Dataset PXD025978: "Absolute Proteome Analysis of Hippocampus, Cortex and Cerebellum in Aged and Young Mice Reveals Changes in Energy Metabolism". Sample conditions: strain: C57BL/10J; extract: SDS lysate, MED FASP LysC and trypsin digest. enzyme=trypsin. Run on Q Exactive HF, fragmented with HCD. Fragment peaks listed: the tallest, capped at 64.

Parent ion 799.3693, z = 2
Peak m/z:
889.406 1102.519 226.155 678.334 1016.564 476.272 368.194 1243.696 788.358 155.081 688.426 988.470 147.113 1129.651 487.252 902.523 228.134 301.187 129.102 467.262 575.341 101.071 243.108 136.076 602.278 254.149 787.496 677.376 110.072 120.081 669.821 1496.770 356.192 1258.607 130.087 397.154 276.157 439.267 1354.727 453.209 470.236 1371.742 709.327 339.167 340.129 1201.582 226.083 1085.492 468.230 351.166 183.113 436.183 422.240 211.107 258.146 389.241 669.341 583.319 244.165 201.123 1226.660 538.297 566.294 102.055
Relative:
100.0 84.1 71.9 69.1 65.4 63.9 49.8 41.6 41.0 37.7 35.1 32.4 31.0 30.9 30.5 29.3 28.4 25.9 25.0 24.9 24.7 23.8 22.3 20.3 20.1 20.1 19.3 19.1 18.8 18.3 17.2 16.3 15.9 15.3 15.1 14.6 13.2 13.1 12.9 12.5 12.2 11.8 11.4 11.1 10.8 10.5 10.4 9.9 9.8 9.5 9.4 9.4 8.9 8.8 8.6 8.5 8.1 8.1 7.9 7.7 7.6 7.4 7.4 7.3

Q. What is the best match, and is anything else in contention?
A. (-17.03)-QMPGVNVTWDGEGPK
Assignment confidence: confident

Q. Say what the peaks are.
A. 101.07 = immonium Q, 102.06 = immonium E, 129.10 = y(1)-H2O, 130.09 = y(1)-NH3, 147.11 = y(1), 226.16 = y(2)-H2O, 244.17 = y(2), 254.15 = int(PGV), 301.19 = y(3), 340.13 = b(3), 368.19 = int(PGVN), 397.15 = b(4), 467.26 = int(PGVNV), 487.25 = y(5), 602.28 = y(6), 669.82 = y(13)-NH3^2+, 678.33 = y(13)^2+, 709.33 = b(7), 788.36 = y(7), 889.41 = y(8), 988.47 = y(9), 1085.49 = y(10)-NH3, 1102.52 = y(10), 1201.58 = y(11), 1258.61 = y(12)
Likely also present: LNQNLNDVLVSLEK, 2+, precursor 799.94. Ions: 228.13 = b(2), 276.16 = y(2), 356.19 = b(3), 389.24 = y(3), 470.24 = b(4), 476.27 = y(4), 575.34 = y(5), 583.32 = b(5), 688.43 = y(6), 787.50 = y(7), 902.52 = y(8), 1016.56 = y(9), 1129.65 = y(10), 1243.70 = y(11), 1371.74 = y(12)